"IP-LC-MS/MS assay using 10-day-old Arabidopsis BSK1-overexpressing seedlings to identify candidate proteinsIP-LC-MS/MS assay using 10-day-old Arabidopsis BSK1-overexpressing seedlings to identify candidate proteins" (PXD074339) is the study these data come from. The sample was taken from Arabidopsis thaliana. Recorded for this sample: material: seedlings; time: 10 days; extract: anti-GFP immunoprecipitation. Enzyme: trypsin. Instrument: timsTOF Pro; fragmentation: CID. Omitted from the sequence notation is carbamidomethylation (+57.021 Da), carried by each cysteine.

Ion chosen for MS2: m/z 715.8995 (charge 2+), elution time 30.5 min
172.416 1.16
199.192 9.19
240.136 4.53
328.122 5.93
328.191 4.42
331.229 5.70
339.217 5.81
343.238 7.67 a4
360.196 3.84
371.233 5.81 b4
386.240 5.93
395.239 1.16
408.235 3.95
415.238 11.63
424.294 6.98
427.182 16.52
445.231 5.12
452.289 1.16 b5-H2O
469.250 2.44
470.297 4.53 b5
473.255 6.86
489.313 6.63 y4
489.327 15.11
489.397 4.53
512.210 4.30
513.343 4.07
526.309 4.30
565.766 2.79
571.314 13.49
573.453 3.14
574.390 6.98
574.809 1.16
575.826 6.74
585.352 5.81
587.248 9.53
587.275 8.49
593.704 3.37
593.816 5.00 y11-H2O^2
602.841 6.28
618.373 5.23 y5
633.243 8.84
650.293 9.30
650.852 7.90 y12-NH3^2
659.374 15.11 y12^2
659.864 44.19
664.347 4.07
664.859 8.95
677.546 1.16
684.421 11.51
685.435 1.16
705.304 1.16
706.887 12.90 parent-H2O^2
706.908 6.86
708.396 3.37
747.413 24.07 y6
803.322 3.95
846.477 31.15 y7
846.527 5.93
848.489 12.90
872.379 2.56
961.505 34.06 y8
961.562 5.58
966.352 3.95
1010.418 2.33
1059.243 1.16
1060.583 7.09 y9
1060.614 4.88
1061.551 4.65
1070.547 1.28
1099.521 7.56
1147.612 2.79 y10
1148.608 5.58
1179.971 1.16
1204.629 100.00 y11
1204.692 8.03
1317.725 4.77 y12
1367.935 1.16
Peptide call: LIGSVDVEESVKR (99%)
Mods: none; Formula: C61H107N17O22; Theoretical neutral mass: 1429.7777 Da; Cleavages seen: 9 of 12; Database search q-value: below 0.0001; Measured neutral mass: 1429.784 Da; Residues the ladder does not order: S10-R13